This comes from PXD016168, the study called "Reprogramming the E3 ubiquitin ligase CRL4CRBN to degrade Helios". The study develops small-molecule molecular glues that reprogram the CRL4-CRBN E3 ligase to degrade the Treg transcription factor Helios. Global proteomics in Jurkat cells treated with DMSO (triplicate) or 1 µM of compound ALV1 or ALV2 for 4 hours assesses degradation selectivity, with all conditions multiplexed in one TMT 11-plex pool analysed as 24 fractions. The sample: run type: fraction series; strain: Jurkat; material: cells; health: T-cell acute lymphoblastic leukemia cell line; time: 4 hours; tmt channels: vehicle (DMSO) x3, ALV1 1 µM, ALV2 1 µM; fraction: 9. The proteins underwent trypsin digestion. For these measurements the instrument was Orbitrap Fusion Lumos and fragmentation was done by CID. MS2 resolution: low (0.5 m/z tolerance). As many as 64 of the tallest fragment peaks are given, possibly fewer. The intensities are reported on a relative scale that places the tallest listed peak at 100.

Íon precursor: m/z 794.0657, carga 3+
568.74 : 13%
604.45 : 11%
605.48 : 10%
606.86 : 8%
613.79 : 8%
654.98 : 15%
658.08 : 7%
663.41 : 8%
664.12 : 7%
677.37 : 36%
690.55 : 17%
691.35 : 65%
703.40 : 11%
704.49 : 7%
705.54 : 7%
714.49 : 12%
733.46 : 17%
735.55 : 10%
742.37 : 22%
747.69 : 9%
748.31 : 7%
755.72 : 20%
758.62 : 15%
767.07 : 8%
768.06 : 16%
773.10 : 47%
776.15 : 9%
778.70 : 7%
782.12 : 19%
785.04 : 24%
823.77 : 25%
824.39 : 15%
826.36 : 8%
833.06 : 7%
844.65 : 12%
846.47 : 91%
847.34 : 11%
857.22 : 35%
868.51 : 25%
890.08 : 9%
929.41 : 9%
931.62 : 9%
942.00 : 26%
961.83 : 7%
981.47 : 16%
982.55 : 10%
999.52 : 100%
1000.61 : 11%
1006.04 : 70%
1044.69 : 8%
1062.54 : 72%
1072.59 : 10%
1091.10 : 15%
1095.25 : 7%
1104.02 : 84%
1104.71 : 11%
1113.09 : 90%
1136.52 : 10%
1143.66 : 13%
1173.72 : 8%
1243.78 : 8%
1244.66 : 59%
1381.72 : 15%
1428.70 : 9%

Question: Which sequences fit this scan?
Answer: (tmt)-EC(cam)TLLPETAHPDAAFQLTH - 99%

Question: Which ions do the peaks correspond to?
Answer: y10²⁺ 568.74; y11²⁺ 604.45; b9-H2O²⁺ 613.79; y12²⁺ 654.98; b10²⁺ 691.35; b4 733.46; y14²⁺ 768.06; b13²⁺ 833.06; b5 846.47; b5 isotope 847.34; b14²⁺ 868.51; y17²⁺ 931.62; b15²⁺ 942.00; y9 999.52; y9 isotope 1000.61; b16²⁺ 1006.04; b17²⁺ 1062.54; b7 1072.59; b18-H2O²⁺ 1104.02; b18²⁺ 1113.09; y10 1136.52; b8 1173.72; b9 1244.66; b10 1381.72

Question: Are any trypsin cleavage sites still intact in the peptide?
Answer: Zero.

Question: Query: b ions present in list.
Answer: b4, b5, b7, b8, b9, b10, b13, b14, b15, b16, b17 and b18.

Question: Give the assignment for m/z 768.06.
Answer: m/z 768.06 is identified as y14²⁺, representing the last 14 residues (PETAHPDAAFQLTH), charge 2+.

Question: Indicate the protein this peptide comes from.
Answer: Integrator complex subunit 14 (INTS14, Q96SY0), residues 463 to 481.